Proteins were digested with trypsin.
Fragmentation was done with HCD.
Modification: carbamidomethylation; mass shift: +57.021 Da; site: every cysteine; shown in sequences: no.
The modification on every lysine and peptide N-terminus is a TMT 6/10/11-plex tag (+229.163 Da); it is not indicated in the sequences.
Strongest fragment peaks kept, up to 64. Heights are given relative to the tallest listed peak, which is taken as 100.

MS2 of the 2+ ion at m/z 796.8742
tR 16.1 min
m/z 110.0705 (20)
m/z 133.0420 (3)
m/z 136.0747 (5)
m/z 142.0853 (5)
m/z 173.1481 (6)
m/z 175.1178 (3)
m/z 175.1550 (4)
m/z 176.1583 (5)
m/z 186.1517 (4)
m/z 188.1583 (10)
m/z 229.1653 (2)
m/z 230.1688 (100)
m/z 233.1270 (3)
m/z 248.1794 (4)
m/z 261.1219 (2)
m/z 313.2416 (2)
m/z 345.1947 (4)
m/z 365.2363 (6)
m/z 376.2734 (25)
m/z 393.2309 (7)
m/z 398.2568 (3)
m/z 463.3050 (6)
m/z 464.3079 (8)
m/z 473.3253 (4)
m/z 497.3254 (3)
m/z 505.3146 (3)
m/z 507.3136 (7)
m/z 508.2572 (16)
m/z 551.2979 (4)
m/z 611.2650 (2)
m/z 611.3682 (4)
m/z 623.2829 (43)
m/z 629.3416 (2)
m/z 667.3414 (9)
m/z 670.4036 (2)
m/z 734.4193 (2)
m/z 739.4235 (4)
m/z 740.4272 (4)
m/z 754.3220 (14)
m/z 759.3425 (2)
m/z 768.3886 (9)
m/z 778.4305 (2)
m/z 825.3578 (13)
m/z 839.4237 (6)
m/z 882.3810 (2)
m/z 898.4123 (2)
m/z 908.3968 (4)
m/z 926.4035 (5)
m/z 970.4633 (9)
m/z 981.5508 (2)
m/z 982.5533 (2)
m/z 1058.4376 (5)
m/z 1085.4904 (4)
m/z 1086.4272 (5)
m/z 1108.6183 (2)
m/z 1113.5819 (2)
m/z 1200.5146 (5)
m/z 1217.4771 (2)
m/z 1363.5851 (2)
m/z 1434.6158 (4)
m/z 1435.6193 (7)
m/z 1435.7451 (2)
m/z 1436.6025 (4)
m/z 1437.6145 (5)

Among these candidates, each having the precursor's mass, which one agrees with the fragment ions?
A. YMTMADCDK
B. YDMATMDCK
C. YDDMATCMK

Selected: C, YDDMATCMK. Matching the b and y ions to the spectrum gives 4 for A, 6 for B and 16 for C.

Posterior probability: 99%
Ion assignments:
376.2734,y1
507.3136,y2
667.3414,y3
768.3886,y4
839.4237,y5
970.4633,y6
1085.4904,y7
1200.5146,y8
393.2309,b1
508.2572,b2
623.2829,b3
754.3220,b4
825.3578,b5
926.4035,b6
1086.4272,b7
1217.4771,b8
908.3968,b6-H2O
365.2363,a1
898.4123,a6
1058.4376,a7
133.0420,Imm-C(cam)
136.0747,Imm-Y
230.1688,cleaved tag